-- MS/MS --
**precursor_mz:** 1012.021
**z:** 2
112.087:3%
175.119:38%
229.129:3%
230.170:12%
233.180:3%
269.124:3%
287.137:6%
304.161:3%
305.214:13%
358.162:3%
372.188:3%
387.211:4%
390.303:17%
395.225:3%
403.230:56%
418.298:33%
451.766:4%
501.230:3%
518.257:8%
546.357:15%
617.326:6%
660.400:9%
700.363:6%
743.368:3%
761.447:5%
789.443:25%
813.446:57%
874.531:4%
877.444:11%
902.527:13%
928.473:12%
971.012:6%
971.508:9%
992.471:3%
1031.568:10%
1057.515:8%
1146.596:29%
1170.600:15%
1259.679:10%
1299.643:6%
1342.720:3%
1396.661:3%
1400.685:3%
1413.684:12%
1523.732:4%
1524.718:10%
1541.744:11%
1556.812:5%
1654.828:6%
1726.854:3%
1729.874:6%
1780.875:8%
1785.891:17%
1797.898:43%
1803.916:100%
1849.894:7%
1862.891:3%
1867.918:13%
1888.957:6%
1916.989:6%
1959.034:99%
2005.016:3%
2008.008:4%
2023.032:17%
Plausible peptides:
#1 [TMTpro]-LQNEIEDLM[Oxidation]VDVER 99%
Modifications: a TMTpro tag on the N-terminus and oxidation on M9 | Molecular formula: C79[13C]7H144N20[15N]2O31S | Monoisotopic mass: 2022.0264 Da | Explained intensity: 55% | Backbone bonds with an ion: 13 of 13 | Neutral mass: 2022.027 Da | Stretches of unproven order: none
Assignments: 813.446 = y7-CH4SO, 403.230 = y3, 175.119 = y1, 418.298 = b1, 1146.596 = b7, 789.443 = b4, 2023.032 = precursor, 390.303 = a1, 546.357 = b2, 1170.600 = y10-CH4SO, 305.214 = whole tag, 902.527 = b5, 928.473 = y8-CH4SO, 1413.684 = y12-CH4SO, 1541.744 = y13-CH4SO, 877.444 = y7, 1031.568 = b6, 1259.679 = b8, 660.400 = b3, 518.257 = y4, 1057.515 = y9-CH4SO, 1299.643 = y11-CH4SO, 700.363 = y6-CH4SO, 617.326 = y5, 287.137 = y2-NH3, 761.447 = a4, 1556.812 = b11-CH4SO, 874.531 = a5, 304.161 = y2, 358.162 = int(IED), 501.230 = y4-NH3, 1342.720 = b9-CH4SO, 112.087 = Imm-R-NH3, 992.471 = y8

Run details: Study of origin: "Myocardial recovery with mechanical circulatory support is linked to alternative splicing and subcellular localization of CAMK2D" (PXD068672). Taxon: Homo sapiens. Cleaved with trypsin. Acquisition instrument: Q Exactive HF-X. Multiply charged fragments may be listed at their singly charged m/z, since the data were charge-deconvoluted.